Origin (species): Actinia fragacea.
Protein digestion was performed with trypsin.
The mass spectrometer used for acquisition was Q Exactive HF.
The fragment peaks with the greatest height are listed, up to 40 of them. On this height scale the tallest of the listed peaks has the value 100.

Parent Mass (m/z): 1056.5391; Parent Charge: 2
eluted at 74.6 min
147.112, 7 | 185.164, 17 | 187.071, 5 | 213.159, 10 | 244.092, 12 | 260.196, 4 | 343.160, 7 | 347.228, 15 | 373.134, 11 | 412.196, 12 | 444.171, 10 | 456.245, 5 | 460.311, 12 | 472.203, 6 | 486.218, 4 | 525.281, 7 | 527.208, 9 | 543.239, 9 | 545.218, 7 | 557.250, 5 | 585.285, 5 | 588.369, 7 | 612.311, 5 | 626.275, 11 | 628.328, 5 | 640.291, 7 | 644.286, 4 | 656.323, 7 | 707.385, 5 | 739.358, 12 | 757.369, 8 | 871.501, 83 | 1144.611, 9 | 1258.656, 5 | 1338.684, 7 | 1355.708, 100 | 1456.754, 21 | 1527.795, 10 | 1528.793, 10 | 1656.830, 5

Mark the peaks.
mz,ion
147.112,y1
260.196,y2
347.228,y3
460.311,y4
588.369,y5
871.501,y7
1144.611,y9
1258.656,y10
1355.708,y11
1456.754,y12
1527.795,y13
1656.830,y14
213.159,b2
456.245,b5
585.285,b6
656.323,b7
757.369,b8
1338.684,y11-NH3
739.358,b8-H2O
185.164,a2
628.328,a7
187.071,int(GE)
244.092,int(GGE)
343.160,int(VGGE)
373.134,int(GGEQ[Deamidated])
412.196,int(PWQ)
525.281,int(PWQL)
557.250,int(SWPW)
612.311,int(PWQLS)
1528.793,y13+i

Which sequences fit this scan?
  IVGGEQ[Deamidated]ATPNSWPWQLSLK 99%